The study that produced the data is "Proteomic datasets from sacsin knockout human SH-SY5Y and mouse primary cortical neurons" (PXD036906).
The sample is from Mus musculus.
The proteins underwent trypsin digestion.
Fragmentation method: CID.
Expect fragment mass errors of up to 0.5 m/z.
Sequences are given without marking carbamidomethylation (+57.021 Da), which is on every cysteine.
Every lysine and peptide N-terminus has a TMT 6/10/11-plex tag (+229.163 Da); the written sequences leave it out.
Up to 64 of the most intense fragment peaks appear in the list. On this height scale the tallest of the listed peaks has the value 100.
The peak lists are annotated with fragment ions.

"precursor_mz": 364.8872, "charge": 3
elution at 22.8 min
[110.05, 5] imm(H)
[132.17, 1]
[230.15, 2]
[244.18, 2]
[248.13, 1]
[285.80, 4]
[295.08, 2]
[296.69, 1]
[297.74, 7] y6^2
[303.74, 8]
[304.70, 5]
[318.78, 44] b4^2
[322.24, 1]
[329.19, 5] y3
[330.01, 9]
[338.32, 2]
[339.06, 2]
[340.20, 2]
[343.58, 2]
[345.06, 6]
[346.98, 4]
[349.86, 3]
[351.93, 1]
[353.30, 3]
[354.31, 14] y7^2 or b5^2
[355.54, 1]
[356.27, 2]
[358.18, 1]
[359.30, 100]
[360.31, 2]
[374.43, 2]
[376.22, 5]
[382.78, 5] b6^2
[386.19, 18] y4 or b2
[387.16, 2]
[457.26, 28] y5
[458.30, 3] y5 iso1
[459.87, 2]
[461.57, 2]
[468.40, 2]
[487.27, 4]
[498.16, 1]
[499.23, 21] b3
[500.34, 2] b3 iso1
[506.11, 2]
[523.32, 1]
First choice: GVLHAGPGR
Match confidence: very strong
Also possible: -
Chemical formula: C45[13C]4H82N15[15N]O12
Calculated mass: 1091.6403 Da
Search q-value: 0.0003
Source protein: DENN domain-containing protein 11 (Dennd11, Q3UHG7)
Measured neutral mass: 1091.640 Da